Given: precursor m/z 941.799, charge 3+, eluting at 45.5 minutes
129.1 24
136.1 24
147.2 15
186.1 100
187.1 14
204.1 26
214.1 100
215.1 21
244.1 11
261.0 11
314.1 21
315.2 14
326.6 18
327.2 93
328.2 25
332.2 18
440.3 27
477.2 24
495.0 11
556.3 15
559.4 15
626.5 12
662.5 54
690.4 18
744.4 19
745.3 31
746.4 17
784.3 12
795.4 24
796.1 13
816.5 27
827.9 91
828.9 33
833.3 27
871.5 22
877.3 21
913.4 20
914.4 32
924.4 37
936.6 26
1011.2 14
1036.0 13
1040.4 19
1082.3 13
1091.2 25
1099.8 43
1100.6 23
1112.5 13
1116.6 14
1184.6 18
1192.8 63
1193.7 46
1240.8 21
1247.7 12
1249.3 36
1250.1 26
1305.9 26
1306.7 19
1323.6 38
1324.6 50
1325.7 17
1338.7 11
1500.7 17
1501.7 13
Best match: NVIIWGNHSSTQYPDASHASVNLQGK, 99%
PTMs: none | Formula: C123H187N37O40 | Calculated monoisotopic mass: 2822.3736 Da | Share of listed intensity explained: 55% | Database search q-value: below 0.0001 | Order not shown by the fragments: N1-V2, G6-Q12, P14-D15, A16-S17, S20-V21, N22-L23
What each peak is: 186.1 [a2+ or y2-H2O+]; 214.1 [b2+]; 327.2 [b3+]; 1192.8 [y22++]; 662.5 [y13++]; 1099.8 [y21++]; 1323.6 [y13+]; 1249.3 [y23++]; 745.3 [y7+]; 816.5 [y8+]; 440.3 [b4+]; 833.3 [y23+++]; 204.1 [y2+]; 1305.9 [y24++]; 795.4 [y22+++]; 129.1 [y1-H2O+]; 477.2 [y9++]; 136.1 [Imm-Y]; 314.1 [y3-H2O+]; 744.4 [y14++]; 1040.4 [y10+ or b19++]; 332.2 [y3+]; 746.4 [y7+ M+1]; 1500.7 [b13+]; 559.4 [y5+]; 556.3 [y11++]; 147.2 [y1+]; 1501.7 [b13+ M+1]

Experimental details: The material is from Xenopus laevis. Recorded for this sample: material: egg extract; extract: biotinylated H3.3 N-terminal tail peptide pull-down, streptavidin beads. Proteins were proteolysed with trypsin. The instrument was Orbitrap Fusion, and the fragmentation method was HCD. Fragments were measured at unit resolution, so match them within 0.5 m/z.